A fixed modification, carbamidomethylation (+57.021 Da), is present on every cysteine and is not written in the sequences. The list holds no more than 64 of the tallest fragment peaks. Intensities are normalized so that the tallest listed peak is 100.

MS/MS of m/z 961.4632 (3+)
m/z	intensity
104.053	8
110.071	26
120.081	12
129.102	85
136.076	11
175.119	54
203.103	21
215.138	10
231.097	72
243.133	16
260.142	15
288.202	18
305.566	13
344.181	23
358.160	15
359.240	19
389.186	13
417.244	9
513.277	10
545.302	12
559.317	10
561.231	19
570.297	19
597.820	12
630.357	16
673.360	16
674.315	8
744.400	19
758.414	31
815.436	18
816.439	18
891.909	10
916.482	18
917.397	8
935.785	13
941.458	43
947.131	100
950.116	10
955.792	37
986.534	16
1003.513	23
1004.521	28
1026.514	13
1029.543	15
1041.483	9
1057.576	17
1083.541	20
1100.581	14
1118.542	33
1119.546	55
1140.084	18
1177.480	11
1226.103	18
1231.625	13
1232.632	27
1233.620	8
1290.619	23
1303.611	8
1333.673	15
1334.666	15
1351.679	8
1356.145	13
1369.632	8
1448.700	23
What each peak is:
- 175.119: y1+ +R
- 288.202: y2+ +I
- 359.240: y3+ +A
- 559.317: y5+ +AE
- 630.357: y6+ +A
- 758.414: y7+ +Q
- 1029.543: y9+ +NR(cit)
- 1100.581: y10+ +A
- 1351.679: y12+ +NH
- 260.142: b2+ +KM
- 389.186: b3+ +E
- 561.231: b5+ +GD
- 674.315: b6+ +L
- 917.397: b8+ +NE
- 1177.480: b10+ +ME
- 891.909: b15++
- 1083.541: y10-NH3+
- 1333.673: y12-H2O+
- 1334.666: y12-NH3+
- 1303.611: y23-NH3++
- 955.792: precursor-NH3+++
- 104.053: imm M
- 110.071: imm H
Likeliest peptide: KMEGDLNEMEIQLNHANR(cit)QAAEAIR, probability 90%
Mods: citrullination on R18
Precursor mass error: -4.6 ppm
Matched intensity: 30%
Backbone bonds with an ion: 15 of 24
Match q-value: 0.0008
Protein: Myosin-4 (Myh4, Q5SX39)
Organism: Mus musculus
Measured neutral mass: 2881.368 Da
Order not shown by the fragments: K1-M2, G4-D5, N7-E8, M9-E10, I11-L13, N14-H15, N17-R18, A21-E22

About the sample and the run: The sample material stems from Mus musculus. The sample: treatment: pulsed SILAC heavy lysine diet. Protease used: trypsin. Ions fragmented via HCD.